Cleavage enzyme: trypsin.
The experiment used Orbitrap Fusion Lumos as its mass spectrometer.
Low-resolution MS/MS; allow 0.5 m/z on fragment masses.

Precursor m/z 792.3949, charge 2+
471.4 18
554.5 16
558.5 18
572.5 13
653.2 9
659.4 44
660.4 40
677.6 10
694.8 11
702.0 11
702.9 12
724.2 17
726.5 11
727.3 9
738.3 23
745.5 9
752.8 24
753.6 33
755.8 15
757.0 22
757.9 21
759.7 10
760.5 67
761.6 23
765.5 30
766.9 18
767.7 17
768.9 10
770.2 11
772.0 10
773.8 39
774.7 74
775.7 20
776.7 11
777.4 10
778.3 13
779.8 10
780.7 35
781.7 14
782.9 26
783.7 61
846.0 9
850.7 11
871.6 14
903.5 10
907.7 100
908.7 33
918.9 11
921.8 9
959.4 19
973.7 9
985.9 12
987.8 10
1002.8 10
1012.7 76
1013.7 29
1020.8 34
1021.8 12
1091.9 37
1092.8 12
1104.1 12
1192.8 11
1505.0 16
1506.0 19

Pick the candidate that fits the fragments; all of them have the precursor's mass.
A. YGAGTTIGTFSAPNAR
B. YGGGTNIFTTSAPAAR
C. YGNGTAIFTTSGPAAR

C, i.e. YGNGTAIFTTSGPAAR. Match counts for b and y ions: 0 for A, 4 for B and 9 for C.

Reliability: near certain, 99%
Peak labels:
y5 471.4
y6 558.5
y7 659.4
b7 677.6
y8 760.5
y8 iso1 761.6
precursor-H2O^2 783.7
y9 907.7
y9 iso1 908.7
y10 1020.8
y10 iso1 1021.8
y11 1091.9
y11 iso1 1092.8
y12 1192.8